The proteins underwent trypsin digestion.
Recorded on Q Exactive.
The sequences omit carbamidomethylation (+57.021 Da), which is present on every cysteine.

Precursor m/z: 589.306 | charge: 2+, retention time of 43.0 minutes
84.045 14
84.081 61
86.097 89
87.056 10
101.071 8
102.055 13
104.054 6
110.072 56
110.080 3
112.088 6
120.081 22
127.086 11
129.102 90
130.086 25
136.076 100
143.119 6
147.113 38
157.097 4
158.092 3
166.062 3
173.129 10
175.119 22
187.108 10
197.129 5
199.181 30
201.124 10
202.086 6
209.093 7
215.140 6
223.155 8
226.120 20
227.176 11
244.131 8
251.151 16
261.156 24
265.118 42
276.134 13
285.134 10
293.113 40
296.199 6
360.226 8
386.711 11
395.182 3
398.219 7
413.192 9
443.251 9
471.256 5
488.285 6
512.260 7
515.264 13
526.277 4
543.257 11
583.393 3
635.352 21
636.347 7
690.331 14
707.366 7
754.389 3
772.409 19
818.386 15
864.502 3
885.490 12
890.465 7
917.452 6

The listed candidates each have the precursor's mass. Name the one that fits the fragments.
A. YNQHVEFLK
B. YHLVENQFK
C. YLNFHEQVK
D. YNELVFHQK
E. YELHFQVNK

It's E: YELHFQVNK. Compare the matched b and y ions: 1 for A, 1 for B, 1 for C, 1 for D and 14 for E.

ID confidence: very strong
Fragment ions: 147.113 = y1, 261.156 = y2, 360.226 = y3, 488.285 = y4, 635.352 = y5, 772.409 = y6, 386.711 = y6++, 885.490 = y7, 443.251 = y7++, 293.113 = b2, 543.257 = b4, 690.331 = b5, 818.386 = b6, 917.452 = b7, 129.102 = y1-H2O, 130.086 = y1-NH3, 244.131 = y2-NH3, 471.256 = y4-NH3, 265.118 = a2, 515.264 = a4, 223.155 = internal-LH-CO, 251.151 = internal-LH, 276.134 = internal-FQ, 285.134 = internal-HF, 398.219 = internal-LHF, 413.192 = internal-HFQ, 512.260 = internal-HFQV, 526.277 = internal-LHFQ, 84.045 = E-H2O immonium, 84.081 = K-NH3 immonium, 86.097 = L/I immonium, 87.056 = N immonium, 101.071 = Q immonium, 102.055 = E immonium, 110.072 = H immonium, 120.081 = F immonium, 136.076 = Y immonium